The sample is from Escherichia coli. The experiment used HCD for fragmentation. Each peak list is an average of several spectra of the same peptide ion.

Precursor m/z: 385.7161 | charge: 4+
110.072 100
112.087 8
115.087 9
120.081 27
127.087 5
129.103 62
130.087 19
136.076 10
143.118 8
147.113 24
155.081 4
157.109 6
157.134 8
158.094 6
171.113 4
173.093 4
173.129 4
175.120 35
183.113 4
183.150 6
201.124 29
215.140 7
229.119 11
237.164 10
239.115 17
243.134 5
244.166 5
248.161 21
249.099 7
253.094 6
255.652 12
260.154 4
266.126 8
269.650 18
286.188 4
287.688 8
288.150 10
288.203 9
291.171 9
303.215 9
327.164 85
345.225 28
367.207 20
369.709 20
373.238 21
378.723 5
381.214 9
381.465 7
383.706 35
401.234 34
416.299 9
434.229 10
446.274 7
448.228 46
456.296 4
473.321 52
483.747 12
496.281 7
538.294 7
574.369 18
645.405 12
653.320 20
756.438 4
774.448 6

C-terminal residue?
The residue is lysine (K).

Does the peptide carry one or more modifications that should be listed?
No, none to report.

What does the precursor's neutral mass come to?
1538.835 Da, obtained as 4 × (m/z − 1.00728).

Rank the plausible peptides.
{"RMIHDLEATGIRK": "99%"}

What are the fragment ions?
y1 147.113
y2 303.215
y3 416.299
y4 473.321
y4^2 237.164
y5 574.369
y5^2 287.688
y6 645.405
y7 774.448
b2 288.150
b3 401.234
b4 538.294
b4^2 269.650
b5 653.320
b5^2 327.164
b6^2 383.706
b7^2 448.228
b8^2 483.747
y1-H2O 129.103
y1-NH3 130.087
y2-NH3 286.188
y4-NH3 456.296
y7-H2O 756.438
y7-H2O^2 378.723
a2 260.154
a3 373.238
precursor-H2O^4 381.214
int(GI-CO) 143.118
int(AT-H2O) 155.081
int(GI) 171.113
int(AT) 173.093
int(DL-CO) 201.124
int(LE-CO) 215.140
int(DL) 229.119
int(LE) 243.134
int(HD) 253.094
Imm-H 110.072
Imm-R-NH3 112.087
precursor-H2O^4 isotope 381.465